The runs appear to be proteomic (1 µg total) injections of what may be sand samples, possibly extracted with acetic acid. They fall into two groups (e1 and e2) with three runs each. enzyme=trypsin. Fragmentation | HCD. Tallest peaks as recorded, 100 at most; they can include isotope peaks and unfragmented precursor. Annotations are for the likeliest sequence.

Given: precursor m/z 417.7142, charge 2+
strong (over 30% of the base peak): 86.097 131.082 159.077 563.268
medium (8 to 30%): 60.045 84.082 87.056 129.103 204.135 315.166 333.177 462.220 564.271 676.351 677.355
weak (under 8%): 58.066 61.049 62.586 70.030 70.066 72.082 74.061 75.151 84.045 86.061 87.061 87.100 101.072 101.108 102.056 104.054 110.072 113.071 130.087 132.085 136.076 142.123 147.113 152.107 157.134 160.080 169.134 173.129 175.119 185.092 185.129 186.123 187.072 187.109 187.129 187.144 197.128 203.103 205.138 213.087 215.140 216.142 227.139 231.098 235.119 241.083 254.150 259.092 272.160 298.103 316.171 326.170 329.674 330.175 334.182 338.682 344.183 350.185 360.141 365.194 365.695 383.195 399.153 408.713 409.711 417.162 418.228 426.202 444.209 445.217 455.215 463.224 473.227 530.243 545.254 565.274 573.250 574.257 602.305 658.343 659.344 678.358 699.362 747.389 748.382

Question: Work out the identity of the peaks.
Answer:
- y_1, 147.113
- y_2, 204.135
- y_3, 333.177
- y_4, 462.220
- y_5, 563.268
- y_6, 676.351
- y_6^2+, 338.682
- y_7, 747.389
- b_2, 159.077
- b_3, 272.160
- y_1-H2O, 129.103
- y_1-NH3, 130.087
- y_2-H2O, 186.123
- y_2-NH3, 187.109
- y_3-H2O, 315.166
- y_4-H2O, 444.209
- y_5-H2O, 545.254
- y_6-H2O, 658.343
- y_6-H2O^2+, 329.674
- y_7-H2O^2+, 365.194
- b_3-H2O, 254.150
- a_1, 60.045
- a_2, 131.082
- p-H2O^2+, 408.713
- int(AL-CO), 157.134
- int(AL), 185.129
- int(EG), 187.072
- int(LT-CO), 187.144
- int(LT-H2O), 197.128
- int(TE-CO), 203.103
- int(TE-H2O), 213.087
- int(LT), 215.140
- int(TE), 231.098
- int(EE-H2O), 241.083
- int(EE), 259.092
- int(LTE-H2O), 326.170
- int(LTE), 344.183
- int(TEE), 360.141
- int(TEEG), 417.162
- int(LTEE), 473.227
- immonium T, 74.061
- immonium E-H2O, 84.045
- immonium K-NH3, 84.082
- immonium L/I, 86.097
- immonium K, 101.108
- immonium E, 102.056
- a_1 13C, 61.049
- immonium L/I 13C, 87.100
- a_2 13C, 132.085
- b_2 13C, 160.080
- y_2-H2O 13C, 187.129
- y_2 13C, 205.138
- int(LT) 13C, 216.142
- y_3-H2O 13C, 316.171
- y_6-H2O^2+ 13C, 330.175
- y_3 13C, 334.182
- y_7-H2O^2+ 13C, 365.695
- y_4-H2O 13C, 445.217
- y_4 13C, 463.224
- y_5 13C, 564.271
- y_5 13C2, 565.274
- y_6-H2O 13C, 659.344
- y_6 13C, 677.355
- y_6 13C2, 678.358

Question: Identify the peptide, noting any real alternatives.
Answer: SALTEEGK
Confidence in the match: confident, 99%

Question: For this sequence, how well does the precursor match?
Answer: m/z (calc) = 417.7138; error = +0.9 ppm.

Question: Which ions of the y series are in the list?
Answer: y1, y2, y3, y4, y5, y6 and y7.

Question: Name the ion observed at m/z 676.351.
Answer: mz=676.351; ion=y_6; description=the last 6 residues (LTEEGK), charge 1+

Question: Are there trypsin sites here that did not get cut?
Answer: None present.